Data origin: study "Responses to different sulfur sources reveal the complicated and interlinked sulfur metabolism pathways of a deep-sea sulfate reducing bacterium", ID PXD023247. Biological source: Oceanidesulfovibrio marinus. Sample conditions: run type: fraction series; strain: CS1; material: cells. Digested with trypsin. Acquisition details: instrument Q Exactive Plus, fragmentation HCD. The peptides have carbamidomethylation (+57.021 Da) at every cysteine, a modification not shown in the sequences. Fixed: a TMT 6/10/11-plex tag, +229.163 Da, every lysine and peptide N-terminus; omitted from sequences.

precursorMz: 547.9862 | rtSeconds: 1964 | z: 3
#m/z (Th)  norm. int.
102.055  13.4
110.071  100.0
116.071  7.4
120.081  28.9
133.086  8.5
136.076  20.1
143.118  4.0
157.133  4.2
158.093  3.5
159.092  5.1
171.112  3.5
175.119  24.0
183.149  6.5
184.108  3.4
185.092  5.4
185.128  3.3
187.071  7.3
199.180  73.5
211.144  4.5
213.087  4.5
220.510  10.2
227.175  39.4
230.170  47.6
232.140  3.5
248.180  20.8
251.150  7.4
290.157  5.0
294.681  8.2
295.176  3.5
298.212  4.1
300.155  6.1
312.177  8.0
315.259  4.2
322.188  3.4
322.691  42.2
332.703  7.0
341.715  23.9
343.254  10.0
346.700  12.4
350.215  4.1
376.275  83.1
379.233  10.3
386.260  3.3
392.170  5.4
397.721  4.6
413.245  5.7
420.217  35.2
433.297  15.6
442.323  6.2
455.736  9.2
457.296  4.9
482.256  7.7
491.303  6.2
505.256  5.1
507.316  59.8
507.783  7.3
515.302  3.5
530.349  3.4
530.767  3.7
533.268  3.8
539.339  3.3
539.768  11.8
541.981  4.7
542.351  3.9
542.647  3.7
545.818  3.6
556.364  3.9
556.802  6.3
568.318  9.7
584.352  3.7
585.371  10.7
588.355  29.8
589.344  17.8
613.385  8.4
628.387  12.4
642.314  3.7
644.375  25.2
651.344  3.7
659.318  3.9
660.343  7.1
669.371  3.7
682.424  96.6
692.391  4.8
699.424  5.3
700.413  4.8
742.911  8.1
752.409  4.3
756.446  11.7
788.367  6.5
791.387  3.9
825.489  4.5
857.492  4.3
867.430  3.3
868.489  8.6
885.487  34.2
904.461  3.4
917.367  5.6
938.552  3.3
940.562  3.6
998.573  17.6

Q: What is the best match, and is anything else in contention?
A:
#1 IVGEAGELHMK (high)

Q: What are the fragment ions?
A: 110.071 imm(H); 376.275 y1; 507.316 y2; 230.170 whole tag; 322.691 y3++; 885.487 b7; 644.375 y3; 998.573 b8; 102.055 imm(E); 628.387 b4; 756.446 b6; 379.233 y4++; 343.254 b1; 568.318 b9++; 868.489 y5-H2O; 507.783 y7++; 442.323 b2; 300.155 GEL internal; 699.424 b5; 541.981 prec-H2O+++; 857.492 a7; 315.259 a1

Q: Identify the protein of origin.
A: Transmembrane protein (Alph_Pro_TM) (E8L03_12550, A0ABX6NHS3), residues 62 to 72 (other genes whose proteins hold it: 1).